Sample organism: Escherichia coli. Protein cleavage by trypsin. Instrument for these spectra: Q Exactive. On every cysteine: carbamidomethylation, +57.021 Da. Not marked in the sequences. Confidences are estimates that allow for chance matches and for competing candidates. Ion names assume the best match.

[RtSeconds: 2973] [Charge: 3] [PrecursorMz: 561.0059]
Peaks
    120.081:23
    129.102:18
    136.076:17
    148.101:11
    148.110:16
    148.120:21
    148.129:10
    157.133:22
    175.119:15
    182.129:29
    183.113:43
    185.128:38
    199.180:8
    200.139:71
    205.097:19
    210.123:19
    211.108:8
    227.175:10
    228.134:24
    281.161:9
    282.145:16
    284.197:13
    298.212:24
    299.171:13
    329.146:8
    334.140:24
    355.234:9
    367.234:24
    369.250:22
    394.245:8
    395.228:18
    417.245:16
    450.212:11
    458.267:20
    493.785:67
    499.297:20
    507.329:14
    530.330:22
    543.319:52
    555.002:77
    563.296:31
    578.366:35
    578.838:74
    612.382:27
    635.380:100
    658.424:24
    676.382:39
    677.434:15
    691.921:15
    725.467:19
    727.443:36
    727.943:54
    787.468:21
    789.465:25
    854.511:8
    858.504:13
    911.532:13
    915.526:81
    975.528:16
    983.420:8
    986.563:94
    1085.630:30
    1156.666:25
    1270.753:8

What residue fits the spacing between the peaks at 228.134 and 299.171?
They sit 71.037 apart, and that matches alanine (A) (residue mass 71.037).

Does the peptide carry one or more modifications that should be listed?
Negative.

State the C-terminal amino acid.
Arginine, R.

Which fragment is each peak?
- y1, 175.119
- y3, 417.245
- y4, 530.330
- y5, 658.424
- y6, 787.468
- y7, 858.504
- y8, 915.526
- y8^2+, 458.267
- y9, 986.563
- y9^2+, 493.785
- y10, 1085.630
- y10^2+, 543.319
- y11, 1156.666
- y11^2+, 578.838
- y12^2+, 635.380
- y13^2+, 691.921
- y14^2+, 727.443
- b2, 228.134
- b3, 299.171
- b2-H2O, 210.123
- b2-NH3, 211.108
- b3-H2O, 281.161
- b3-NH3, 282.145
- b4-NH3, 395.228
- b5-H2O, 507.329
- b6-H2O, 578.366
- b7-H2O, 677.434
- a2, 200.139
- p-H2O^3+, 555.002
- int AI-CO, 157.133
- int AI, 185.128
- int IL-CO, 199.180
- int IL, 227.175
- int VAI, 284.197
- int AIL, 298.212
- int AGAE, 329.146
- int LAVA, 355.234
- int AILA, 369.250
- y14^2+ isotope, 727.943

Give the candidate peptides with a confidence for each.
1. QVAILAVAGAEKIIER: very high

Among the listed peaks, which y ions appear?
y1, y3, y4, y5, y6, y7, y8, y9, y10, y11, y12, y13 and y14.